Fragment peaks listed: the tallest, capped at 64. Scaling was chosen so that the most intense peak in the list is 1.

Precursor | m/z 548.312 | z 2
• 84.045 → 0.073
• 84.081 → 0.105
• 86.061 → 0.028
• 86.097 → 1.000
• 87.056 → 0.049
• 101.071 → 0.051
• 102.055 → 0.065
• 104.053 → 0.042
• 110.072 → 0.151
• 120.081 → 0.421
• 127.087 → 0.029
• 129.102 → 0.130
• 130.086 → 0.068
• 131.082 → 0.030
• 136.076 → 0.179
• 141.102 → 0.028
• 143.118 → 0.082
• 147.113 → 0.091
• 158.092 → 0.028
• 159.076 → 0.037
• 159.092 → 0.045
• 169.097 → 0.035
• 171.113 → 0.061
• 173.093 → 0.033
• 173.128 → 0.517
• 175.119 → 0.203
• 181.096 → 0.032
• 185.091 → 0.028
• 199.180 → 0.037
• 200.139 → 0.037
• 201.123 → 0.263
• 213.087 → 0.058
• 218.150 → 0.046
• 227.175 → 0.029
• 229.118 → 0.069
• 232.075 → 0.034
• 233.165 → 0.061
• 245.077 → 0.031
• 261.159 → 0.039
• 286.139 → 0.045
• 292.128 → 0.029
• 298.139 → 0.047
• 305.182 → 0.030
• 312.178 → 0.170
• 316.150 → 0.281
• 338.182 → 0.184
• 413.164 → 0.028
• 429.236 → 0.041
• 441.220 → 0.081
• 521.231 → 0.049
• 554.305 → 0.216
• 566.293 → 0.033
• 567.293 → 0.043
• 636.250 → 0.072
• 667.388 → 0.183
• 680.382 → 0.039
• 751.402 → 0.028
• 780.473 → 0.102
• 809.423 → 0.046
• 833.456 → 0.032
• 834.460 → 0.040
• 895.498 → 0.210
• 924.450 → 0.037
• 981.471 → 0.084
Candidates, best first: {"SLDLLLEHR": "near certain, 99%"}
Monoisotopic mass: 1094.6084 Da; Share of listed intensity explained: 58%; Protein match: ADP-ribose glycohydrolase MACROD1 (Macrod1, Q922B1); Location: 248-256; Taxon: Mus musculus; Observed mass: 1094.609 Da; Termini: one end was not made by the enzyme; Order not fixed by the main ion series: S1-L2
Assigned peaks:
imm. E-18	84.045
imm. L/I	86.097
imm. E	102.055
imm. H	110.072
y1-17	158.092
a2	173.128
y1	175.119
int LL-28	199.180
b2	201.123
int LL	227.175
int LD	229.118
b3-18	298.139
y2	312.178
b3	316.150
b4	429.236
y3	441.220
y4	554.305
y5	667.388
y6	780.473
y7	895.498

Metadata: This sample is of Mus musculus origin. Conditions of this sample: genotype: wild type. Digest: trypsin. These are HCD spectra acquired on Q Exactive Plus.